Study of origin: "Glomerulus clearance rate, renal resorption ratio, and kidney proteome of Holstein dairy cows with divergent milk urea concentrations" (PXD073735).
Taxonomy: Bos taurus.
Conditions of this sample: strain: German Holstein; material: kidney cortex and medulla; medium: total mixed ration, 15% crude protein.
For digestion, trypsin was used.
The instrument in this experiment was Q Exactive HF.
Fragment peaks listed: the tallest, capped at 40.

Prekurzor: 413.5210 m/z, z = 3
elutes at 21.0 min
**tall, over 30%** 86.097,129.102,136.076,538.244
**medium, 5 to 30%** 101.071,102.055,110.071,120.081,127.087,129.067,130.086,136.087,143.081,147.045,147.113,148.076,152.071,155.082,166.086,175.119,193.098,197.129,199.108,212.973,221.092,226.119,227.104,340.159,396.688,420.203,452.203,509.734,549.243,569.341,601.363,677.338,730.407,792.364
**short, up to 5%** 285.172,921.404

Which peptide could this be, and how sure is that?
YGPEDKENMR, near certain, 99%

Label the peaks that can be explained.
102.06 Imm-E, 127.09 int GP-CO, 136.08 Imm-Y, 155.08 int GP, 175.12 y1, 193.10 a2, 199.11 int PE-CO, 221.09 b2, 227.10 int PE, 340.16 y8^3+, 396.69 y6^2+, 420.20 y3, 452.20 y7-H2O^2+, 509.73 y8^2+, 538.24 y9^2+, 549.24 y4, 677.34 y5, 792.36 y6, 921.40 y7